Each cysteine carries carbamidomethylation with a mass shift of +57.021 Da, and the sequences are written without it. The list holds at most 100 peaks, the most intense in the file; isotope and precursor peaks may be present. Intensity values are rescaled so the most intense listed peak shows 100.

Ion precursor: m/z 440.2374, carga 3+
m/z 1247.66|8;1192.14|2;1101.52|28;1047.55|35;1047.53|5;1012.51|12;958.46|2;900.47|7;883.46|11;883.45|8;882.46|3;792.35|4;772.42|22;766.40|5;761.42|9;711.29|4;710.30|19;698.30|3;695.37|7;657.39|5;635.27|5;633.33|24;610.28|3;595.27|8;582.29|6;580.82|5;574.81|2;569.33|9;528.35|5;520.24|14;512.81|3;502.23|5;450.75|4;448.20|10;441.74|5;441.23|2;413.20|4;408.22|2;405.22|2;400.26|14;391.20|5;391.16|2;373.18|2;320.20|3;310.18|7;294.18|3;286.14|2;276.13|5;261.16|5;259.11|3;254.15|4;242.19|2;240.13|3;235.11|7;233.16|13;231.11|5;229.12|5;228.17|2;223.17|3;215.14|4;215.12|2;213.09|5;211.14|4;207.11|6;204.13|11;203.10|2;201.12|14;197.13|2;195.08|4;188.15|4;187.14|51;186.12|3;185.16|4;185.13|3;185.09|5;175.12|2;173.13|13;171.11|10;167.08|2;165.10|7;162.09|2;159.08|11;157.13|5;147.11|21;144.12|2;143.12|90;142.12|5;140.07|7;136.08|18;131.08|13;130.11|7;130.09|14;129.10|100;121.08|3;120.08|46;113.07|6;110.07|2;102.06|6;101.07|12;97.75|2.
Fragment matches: 147.11: y1 +K; 204.13: y2 +G; 400.26: y4 +PV; 528.35: y5 +K; 657.39: y6 +E; 772.42: y7 +D; 900.47: y8 +Q; 450.75: y8++; 1047.55: y9 +F; 580.82: y10++ +L; 1247.66: y11 +S; 159.08: b2 +AS; 129.10: y1-H2O; 130.09: y1-NH3; 186.12: y2-H2O; 320.20: y6-H2O++; 883.45: y8-NH3; 254.15: b3-H2O; 131.08: a2; 101.07: immonium Q; 102.06: immonium E; 120.08: immonium F; 121.08: immonium F M+1; 130.11: y1-H2O M+1
Candidate: ASLFQDEKPVGK
Estimated confidence: secure, 99%
Mods: none
Mass error: -1.9 ppm
Explained intensity: 39%
Bond coverage: 10 of 11
Protein match: beta-N-acetylhexosaminidase (Fjoh_2039, A5FIA4)
Position in protein: 602-613
Protein's organism: Flavobacterium johnsoniae
Order taken from the database: P9-V10

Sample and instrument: Species: Flavobacterium johnsoniae. Sample conditions: strain: CJ1827 (streptomycin-resistant derivative of ATCC 17061); material: cell lysate; medium: Casitone Yeast Extract (CYE); extract: anti-GFP co-immunoprecipitation after DSSO cross-linking. For digestion, trypsin was used. The experiment used Q Exactive Plus as its mass spectrometer. Where isotope peaks gave a fragment's charge, it was converted to its singly charged m/z.